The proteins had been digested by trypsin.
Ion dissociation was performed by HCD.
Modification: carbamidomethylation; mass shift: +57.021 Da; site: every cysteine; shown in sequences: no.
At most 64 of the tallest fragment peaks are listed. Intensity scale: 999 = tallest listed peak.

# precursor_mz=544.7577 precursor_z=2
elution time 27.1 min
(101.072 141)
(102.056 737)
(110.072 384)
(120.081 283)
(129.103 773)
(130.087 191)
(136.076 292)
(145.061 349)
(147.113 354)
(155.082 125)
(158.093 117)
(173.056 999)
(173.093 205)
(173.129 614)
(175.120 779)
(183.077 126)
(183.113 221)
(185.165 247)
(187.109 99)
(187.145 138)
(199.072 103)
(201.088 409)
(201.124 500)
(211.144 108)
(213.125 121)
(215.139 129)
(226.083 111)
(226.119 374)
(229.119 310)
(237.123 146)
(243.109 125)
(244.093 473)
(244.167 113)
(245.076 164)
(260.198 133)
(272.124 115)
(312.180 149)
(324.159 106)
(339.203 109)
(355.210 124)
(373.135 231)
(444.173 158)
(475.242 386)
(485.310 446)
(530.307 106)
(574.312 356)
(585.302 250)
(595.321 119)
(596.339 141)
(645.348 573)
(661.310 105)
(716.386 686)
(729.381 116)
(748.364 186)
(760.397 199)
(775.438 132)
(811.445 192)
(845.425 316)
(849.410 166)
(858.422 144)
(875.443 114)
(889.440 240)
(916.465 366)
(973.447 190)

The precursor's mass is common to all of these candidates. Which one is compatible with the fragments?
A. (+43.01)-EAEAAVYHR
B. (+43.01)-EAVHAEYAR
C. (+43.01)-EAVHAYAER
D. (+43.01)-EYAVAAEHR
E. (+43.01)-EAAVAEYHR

The peptide is (+43.01)-EAEAAVYHR (A). Matched b and y ions by option: 12 for A, 5 for B, 5 for C, 4 for D and 7 for E.

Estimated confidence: confident
Peaks accounted for: 102.06 imm E; 110.07 imm H; 136.08 imm Y; 145.06 a1; 158.09 y1-NH3; 173.06 b1; 175.12 y1; 226.08 b2-H2O; 244.09 b2; 272.12 int. AEA; 312.18 y2; 373.14 b3; 444.17 b4; 475.24 y3; 574.31 y4; 645.35 y5; 716.39 y6; 845.43 y7; 916.47 y8